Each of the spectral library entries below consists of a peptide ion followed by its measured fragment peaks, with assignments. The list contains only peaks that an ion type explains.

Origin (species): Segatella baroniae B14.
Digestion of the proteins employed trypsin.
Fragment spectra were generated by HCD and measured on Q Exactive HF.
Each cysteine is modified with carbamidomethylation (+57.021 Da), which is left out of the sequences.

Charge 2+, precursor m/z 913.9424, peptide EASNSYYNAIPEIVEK
[129.102, 41] <y1-H2O>
[130.086, 29] <y1-NH3>
[136.076, 69] <immonium Y>
[147.113, 50] <y1>
[173.092, 40] <a2>
[183.076, 27] <b2-H2O>
[183.149, 35] <IP-CO internal>
[184.071, 23] <SN-H2O internal>
[201.087, 32] <b2>
[202.082, 86] <SN internal>
[211.144, 70] <IP internal>
[227.103, 78] <PE internal>
[258.144, 42] <y2-H2O>
[270.109, 48] <b3-H2O>
[271.104, 37] <SNS-H2O internal>
[276.156, 49] <y2>
[278.113, 23] <YN internal>
[289.114, 37] <SNS internal>
[340.187, 148] <IPE internal>
[349.150, 43] <YNA internal>
[365.145, 25] <NSY internal>
[375.223, 132] <y3>
[384.151, 42] <b4-H2O>
[439.255, 95] <PEIV internal>
[471.183, 104] <b5-H2O>
[488.308, 96] <y4>
[489.194, 28] <b5>
[512.212, 23] <YYNA internal>
[568.298, 84] <PEIVE internal>
[634.245, 30] <b6-H2O>
[635.231, 27] <b6-NH3>
[696.392, 37] <y6-H2O>
[714.403, 1000] <y6>
[827.489, 145] <y7>
[898.526, 110] <y8>
[982.389, 56] <b9-H2O>
[983.378, 54] <b9-NH3>
[1000.402, 40] <b9>
[1012.567, 180] <y9>
[1175.630, 183] <y10>
[1338.693, 55] <y11>
[1425.718, 40] <y12>
Match probability: 99%

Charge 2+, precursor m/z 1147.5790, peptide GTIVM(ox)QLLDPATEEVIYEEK
[254.150, 167] <b3-H2O>
[258.144, 73] <y2-H2O>
[272.162, 108] <b3>
[375.169, 93] <VM(ox)Q internal>
[387.187, 74] <y3-H2O>
[389.186, 97] <M(ox)QL internal>
[405.193, 60] <y3>
[454.267, 63] <b5-CH4SO>
[488.252, 81] <IVM(ox)Q internal>
[500.255, 96] <b5-H2O>
[518.265, 53] <b5>
[568.260, 262] <y4>
[627.298, 112] <PATEEV internal>
[628.312, 81] <b6-H2O>
[681.342, 229] <y5>
[695.403, 82] <b7-CH4SO>
[741.389, 132] <b7-H2O>
[759.404, 124] <b7>
[780.405, 52] <y6>
[909.460, 210] <y7>
[962.477, 67] <y16^2>
[1121.522, 64] <y9-H2O>
[1139.552, 56] <y9>
[1289.623, 59] <y11-H2O>
[1307.633, 1000] <y11>
[1422.656, 500] <y12>
[1535.748, 438] <y13>
[1648.832, 232] <y14>
[1759.849, 93] <y15-NH3>
[1776.871, 122] <y15>
Match probability: 99%

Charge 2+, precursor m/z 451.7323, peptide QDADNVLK
[72.081, 1000] <immonium V>
[84.045, 381] <immonium Q-NH3>
[84.081, 364] <immonium K-NH3>
[86.097, 750] <immonium L/I>
[87.056, 45] <immonium N>
[88.040, 54] <immonium D>
[101.071, 244] <a1>
[101.108, 26] <immonium K>
[129.102, 502] <y1-H2O>
[130.086, 625] <y1-NH3>
[147.113, 997] <y1>
[159.077, 96] <DA-CO internal>
[185.165, 84] <VL-CO internal>
[186.123, 56] <NV-CO internal>
[187.071, 100] <DA internal>
[213.160, 32] <VL internal>
[214.119, 66] <NV internal>
[216.098, 38] <a2>
[226.082, 104] <b2-H2O>
[227.066, 228] <b2-NH3>
[230.077, 128] <DN internal>
[242.186, 91] <y2-H2O>
[244.091, 78] <b2>
[260.197, 627] <y2>
[297.119, 56] <b3-H2O>
[298.103, 112] <b3-NH3>
[301.114, 141] <ADN internal>
[327.201, 53] <NVL internal>
[329.144, 146] <DNV internal>
[330.189, 31] <y6^2>
[359.265, 130] <y3>
[400.182, 118] <ADNV internal>
[412.146, 127] <b4-H2O>
[413.129, 91] <b4-NH3>
[416.140, 45] <DADN internal>
[442.727, 695] <prec-H2O^2>
[456.283, 44] <y4-NH3>
[473.308, 283] <y4>
[526.189, 475] <b5-H2O>
[527.177, 223] <b5-NH3>
[544.202, 28] <b5>
[571.312, 60] <y5-NH3>
[588.335, 407] <y5>
[625.257, 440] <b6-H2O>
[626.246, 275] <b6-NH3>
[642.342, 29] <y6-NH3>
[659.373, 302] <y6>
[738.342, 79] <b7-H2O>
[774.397, 98] <y7>
Match probability: 99%

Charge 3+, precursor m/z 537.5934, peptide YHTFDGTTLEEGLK
[120.081, 322] <immonium F>
[129.102, 434] <y1-H2O>
[130.086, 361] <y1-NH3>
[136.076, 328] <immonium Y>
[147.113, 434] <y1>
[260.196, 97] <y2>
[273.134, 155] <a2>
[301.129, 810] <b2>
[316.113, 121] <EEG internal>
[317.218, 357] <y3>
[384.164, 72] <b3-H2O>
[402.175, 204] <b3>
[428.248, 149] <y4-H2O>
[429.196, 91] <LEEG internal>
[446.260, 373] <y4>
[557.293, 305] <y5-H2O>
[575.302, 1000] <y5>
[664.271, 138] <b5>
[688.387, 765] <y6>
[703.283, 101] <b6-H2O>
[721.293, 181] <b6>
[789.434, 461] <y7>
[804.327, 208] <b7-H2O>
[822.341, 68] <b7>
Match probability: 99%